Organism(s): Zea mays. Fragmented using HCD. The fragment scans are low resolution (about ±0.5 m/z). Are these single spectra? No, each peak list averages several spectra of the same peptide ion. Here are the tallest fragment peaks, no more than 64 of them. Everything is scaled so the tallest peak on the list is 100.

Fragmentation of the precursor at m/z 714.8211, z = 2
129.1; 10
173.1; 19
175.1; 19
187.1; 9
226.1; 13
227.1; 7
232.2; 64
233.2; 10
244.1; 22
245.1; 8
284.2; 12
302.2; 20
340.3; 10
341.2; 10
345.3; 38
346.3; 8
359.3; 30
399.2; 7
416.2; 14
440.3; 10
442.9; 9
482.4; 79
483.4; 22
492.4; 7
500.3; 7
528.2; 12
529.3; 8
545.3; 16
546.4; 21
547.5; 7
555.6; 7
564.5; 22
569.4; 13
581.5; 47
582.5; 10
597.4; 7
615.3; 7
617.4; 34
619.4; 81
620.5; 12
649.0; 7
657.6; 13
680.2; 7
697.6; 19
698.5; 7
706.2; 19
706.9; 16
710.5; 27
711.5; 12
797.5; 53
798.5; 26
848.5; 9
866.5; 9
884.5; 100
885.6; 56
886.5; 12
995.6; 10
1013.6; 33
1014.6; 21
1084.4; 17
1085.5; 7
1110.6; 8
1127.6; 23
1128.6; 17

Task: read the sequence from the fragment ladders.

Converting the precursor at m/z 714.8211 (2+) to neutral mass gives 1427.628 Da.

Starting from water plus a proton (19.018), the y series reads from the C-terminus:
y1 175.1: +156.1 = R
y2 232.2: +57.1 = G
y3 345.3: +113.1 = L/I
y4 482.4: +137.1 = H
y5 581.5: +99.1 = V
y6 710.5: +129.0 = E
y7 797.5: +87.0 = S
y8 884.5: +87.0 = S
y9 1013.6: +129.1 = E
y10 1127.6: +114.0 = N
From: last y ion; to: whole peptide (MH+); difference: 301.0 = a gap (could be D + W, in either order)

The b ions, taken from the N-terminus, build up from a proton (1.007):
b2 173.1: +172.1 = a gap (could be A + T, or D + G, in either order)
b3 302.2: +129.1 = E
b4 416.2: +114.0 = N
b5 545.3: +129.1 = E
b ion 1084.4: +539.1 = a stretch that the mass alone does not identify
Delta (MH+ - H2O - last b): 326.2 = tentatively Y + Y

The steps fix (172.1 Da)ENESSEVHLGR, where a mass stands for residues that they leave open. L = Leu or Ile.

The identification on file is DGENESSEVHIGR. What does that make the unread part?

- DG: calculated 172.048, observed 172.1
The whole peptide comes to 1427.628 Da, against 1427.628 measured.

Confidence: 0.99
Peaks accounted for: 884.5: y8 | 482.4: y4 | 232.2: y2 | 885.6: y8 iso1 | 797.5: y7 | 581.5: y5 | 345.3: y3 | 1013.6: y9 | 710.5: y6 | 798.5: y7 iso1 | 1127.6: y10 | 564.5: y10²⁺ or y5-NH3 | 483.4: y4 iso1 | 1014.6: y9 iso1 | 302.2: b3 | 175.1: y1 | 173.1: b2 | 706.2: precursor-H2O²⁺ | 1084.4: b10 | 1128.6: y10 iso1 | 545.3: b5 | 416.2: b4 | 657.6: y12²⁺ | 284.2: b3-H2O | 711.5: y6 iso1 | 528.2: b5-NH3 | 582.5: y5 iso1 | 442.9: y8²⁺ | 866.5: y8-H2O | 1110.6: y10-NH3 | 399.2: b4-NH3 | 615.3: b6-NH3 | 1085.5: b10 iso1